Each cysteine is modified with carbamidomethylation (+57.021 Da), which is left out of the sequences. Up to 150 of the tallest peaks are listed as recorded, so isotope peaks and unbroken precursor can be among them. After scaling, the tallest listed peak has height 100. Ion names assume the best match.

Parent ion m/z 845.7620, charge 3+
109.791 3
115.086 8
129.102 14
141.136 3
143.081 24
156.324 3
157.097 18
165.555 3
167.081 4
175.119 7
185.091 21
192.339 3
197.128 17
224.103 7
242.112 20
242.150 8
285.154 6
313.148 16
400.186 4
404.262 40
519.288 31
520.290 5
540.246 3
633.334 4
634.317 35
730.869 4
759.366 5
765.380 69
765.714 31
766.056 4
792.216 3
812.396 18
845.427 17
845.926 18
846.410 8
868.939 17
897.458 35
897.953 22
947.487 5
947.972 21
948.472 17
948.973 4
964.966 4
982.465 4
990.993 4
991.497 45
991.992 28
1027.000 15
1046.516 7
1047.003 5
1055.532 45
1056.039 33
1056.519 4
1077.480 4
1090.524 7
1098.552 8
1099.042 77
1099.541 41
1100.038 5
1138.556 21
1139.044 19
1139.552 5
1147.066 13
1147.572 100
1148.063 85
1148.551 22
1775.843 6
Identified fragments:
a2+: 115.086
b2+: 143.081
internal PS-CO: 157.097
internal PS-H2O: 167.081
y1+: 175.119
internal PS: 185.091
internal VP: 197.128
internal PSG-H2O: 224.103
internal PSG: 242.112
b3+: 242.150
internal PSGA: 313.148
internal PSGAS: 400.186
y3+: 404.262
y4+: 519.288
y4+ 13C: 520.290
y5+: 634.317
y12++: 730.869
y21+++: 765.380
y21+++ 13C: 765.714
y13++: 812.396
y14++: 868.939
y15++: 897.458
y15++ 13C: 897.953
y16++: 947.972
y16++ 13C: 948.472
y16++ 13C2: 948.973
y17++: 991.497
y17++ 13C: 991.992
y18++: 1027.000
y19-H2O++: 1046.516
y19-NH3++: 1047.003
y19++: 1055.532
y19++ 13C: 1056.039
y20-NH3++: 1090.524
y20++: 1099.042
y20++ 13C: 1099.541
y20++ 13C2: 1100.038
y21-H2O++: 1138.556
y21-NH3++: 1139.044
y21-NH3++ 13C: 1139.552
y9+: 1147.572
Leading candidate: AAVPSGASTGIYEALELRDN(+0.98)DKTR
Chance of being right: 0.70
Not ruled out: none of these [0.30]
Measured neutral mass: 2534.264 Da

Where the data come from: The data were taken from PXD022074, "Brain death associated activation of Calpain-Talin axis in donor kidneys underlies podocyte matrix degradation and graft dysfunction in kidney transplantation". Origin (species): Homo sapiens. Sample conditions: run type: fraction series; material: kidney cortex biopsy, pooled; fraction: gel slice 14. The protein sample was treated with trypsin for digestion. Tandem mass spectra were obtained on Q Exactive HF.